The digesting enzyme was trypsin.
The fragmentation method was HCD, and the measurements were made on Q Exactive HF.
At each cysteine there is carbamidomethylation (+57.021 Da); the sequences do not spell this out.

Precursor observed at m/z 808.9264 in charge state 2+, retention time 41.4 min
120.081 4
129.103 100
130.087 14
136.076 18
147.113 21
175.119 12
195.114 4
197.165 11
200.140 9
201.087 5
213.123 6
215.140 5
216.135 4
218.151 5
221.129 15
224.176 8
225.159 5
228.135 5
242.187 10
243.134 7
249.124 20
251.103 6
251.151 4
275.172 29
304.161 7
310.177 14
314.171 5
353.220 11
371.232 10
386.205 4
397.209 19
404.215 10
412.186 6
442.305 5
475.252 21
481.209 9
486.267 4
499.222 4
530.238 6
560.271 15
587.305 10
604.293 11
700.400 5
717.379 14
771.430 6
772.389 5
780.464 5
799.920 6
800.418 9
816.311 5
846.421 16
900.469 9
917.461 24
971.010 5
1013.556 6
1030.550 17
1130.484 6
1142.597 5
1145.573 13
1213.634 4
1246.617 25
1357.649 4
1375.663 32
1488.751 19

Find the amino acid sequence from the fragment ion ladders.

The neutral mass is 1615.838 Da for the 2+ precursor at m/z 808.9264.

y series (read from the C-terminus; start 19.018, water plus a proton):
y1 147.113: +128.095 = K
y2 218.151: +71.038 = A
y3 275.172: +57.021 = G
y4 404.215: +129.043 = E
y5 475.252: +71.037 = A
y6 604.293: +129.041 = E
y7 717.379: +113.086 = L/I
y8 846.421: +129.042 = E
y9 917.461: +71.040 = A
y10 1030.550: +113.089 = L/I
y11 1145.573: +115.023 = D
y12 1246.617: +101.044 = T
y13 1375.663: +129.046 = E
y14 1488.751: +113.088 = L/I
From the last y ion to the whole peptide (MH+): 128.09 = K

b fragments, read from the N-terminus, starting with one proton (1.007):
b2 242.187: +241.180 = a mass that would fit K + L/I
b3 371.232: +129.045 = E
b5 587.305: +216.073 = a mass that would fit D + T, or E + S
b7 771.430: +184.125 = a mass that would fit A + L/I
b8 900.469: +129.039 = E
b9 1013.556: +113.087 = L/I
b10 1142.597: +129.041 = E
b11 1213.634: +71.037 = A

The peptide matched here is KLETDLAELEAEGAK; its mass is calculated as 1615.830 Da. Telling L from I takes more than these masses.

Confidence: 99%
Peak identities: y1 (147.113) | y2 (218.151) | y3 (275.172) | y4 (404.215) | y5 (475.252) | y6 (604.293) | y7 (717.379) | y8 (846.421) | y9 (917.461) | y10 (1030.550) | y11 (1145.573) | y12 (1246.617) | y13 (1375.663) | y14 (1488.751) | b2 (242.187) | b3 (371.232) | b5 (587.305) | b7 (771.430) | b8 (900.469) | b9 (1013.556) | b10 (1142.597) | b11 (1213.634) | y1-H2O (129.103) | y1-NH3 (130.087) | y2-H2O (200.140) | y4-H2O (386.205) | y13-H2O (1357.649) | b2-H2O (224.176) | b2-NH3 (225.159) | b3-H2O (353.220) | parent-H2O++ (799.920) | parent-NH3++ (800.418) | int AE (201.087) | int LE-CO (215.140) | int LE (243.134) | int LAE (314.171)